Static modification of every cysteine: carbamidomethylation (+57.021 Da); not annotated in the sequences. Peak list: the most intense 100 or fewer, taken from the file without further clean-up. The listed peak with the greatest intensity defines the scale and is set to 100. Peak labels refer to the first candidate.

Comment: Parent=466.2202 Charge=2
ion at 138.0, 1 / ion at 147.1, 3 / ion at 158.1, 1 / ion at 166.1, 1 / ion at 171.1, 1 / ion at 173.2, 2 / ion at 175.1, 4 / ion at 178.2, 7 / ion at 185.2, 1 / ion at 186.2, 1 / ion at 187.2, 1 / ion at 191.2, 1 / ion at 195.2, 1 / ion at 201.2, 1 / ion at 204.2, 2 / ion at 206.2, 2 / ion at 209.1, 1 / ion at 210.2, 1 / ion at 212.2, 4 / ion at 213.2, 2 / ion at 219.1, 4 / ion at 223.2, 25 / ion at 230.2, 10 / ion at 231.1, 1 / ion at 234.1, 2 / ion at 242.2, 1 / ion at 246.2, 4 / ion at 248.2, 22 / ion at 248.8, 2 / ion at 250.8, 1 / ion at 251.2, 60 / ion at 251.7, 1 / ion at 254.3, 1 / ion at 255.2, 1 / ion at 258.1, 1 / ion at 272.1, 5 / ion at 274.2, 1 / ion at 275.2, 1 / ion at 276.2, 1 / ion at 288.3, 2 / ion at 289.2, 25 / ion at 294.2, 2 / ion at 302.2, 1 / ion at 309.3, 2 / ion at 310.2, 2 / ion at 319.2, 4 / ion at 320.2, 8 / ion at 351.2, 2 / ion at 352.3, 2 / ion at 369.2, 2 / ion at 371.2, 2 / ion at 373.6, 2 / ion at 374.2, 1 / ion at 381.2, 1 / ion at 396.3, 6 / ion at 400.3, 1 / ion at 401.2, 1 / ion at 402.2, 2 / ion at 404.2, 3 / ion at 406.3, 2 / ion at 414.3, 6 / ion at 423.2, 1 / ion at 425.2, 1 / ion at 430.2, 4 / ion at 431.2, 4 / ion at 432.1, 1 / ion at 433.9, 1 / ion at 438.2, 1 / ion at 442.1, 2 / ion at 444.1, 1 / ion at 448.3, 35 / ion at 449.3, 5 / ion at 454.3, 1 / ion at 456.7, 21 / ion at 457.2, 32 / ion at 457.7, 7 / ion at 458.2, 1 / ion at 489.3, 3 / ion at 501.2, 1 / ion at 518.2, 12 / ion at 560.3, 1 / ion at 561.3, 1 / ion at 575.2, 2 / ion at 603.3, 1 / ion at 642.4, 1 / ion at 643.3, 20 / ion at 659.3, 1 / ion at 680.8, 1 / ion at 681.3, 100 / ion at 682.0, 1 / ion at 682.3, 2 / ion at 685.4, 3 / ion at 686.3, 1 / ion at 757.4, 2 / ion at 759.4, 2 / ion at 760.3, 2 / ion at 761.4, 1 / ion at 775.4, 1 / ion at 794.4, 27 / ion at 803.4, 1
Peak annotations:
m/z 175.1: y1
m/z 289.2: y3
m/z 404.2: y4
m/z 518.2: y5
m/z 681.3: y6
m/z 794.4: y7
m/z 251.2: b2
m/z 414.3: b3
m/z 643.3: b5
m/z 272.1: y3-NH3
m/z 396.3: b3-H2O
m/z 223.2: a2
m/z 457.2: precursor-H2O++
Assignment: HLYNDGGR
Certainty: 0.99
Modifications: none | Molecular formula: C39H58N14O13 | Calculated monoisotopic mass: 930.4308 Da | Mass error: -5.3 ppm | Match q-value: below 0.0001 | Organism: Prymnesium parvum | Neutral mass: 930.426 Da | Stretches of unproven order: none

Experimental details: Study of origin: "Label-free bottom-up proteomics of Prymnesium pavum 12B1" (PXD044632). This sample is of Prymnesium parvum origin. Recorded for this sample: strain: 12B1; material: lyophilized cell pellet; extract: tryptic peptides (urea/SDS lysate). Digestion: trypsin. Recorded with CID fragmentation (instrument: Orbitrap Fusion). Low-resolution MS/MS; allow 0.5 m/z on fragment masses.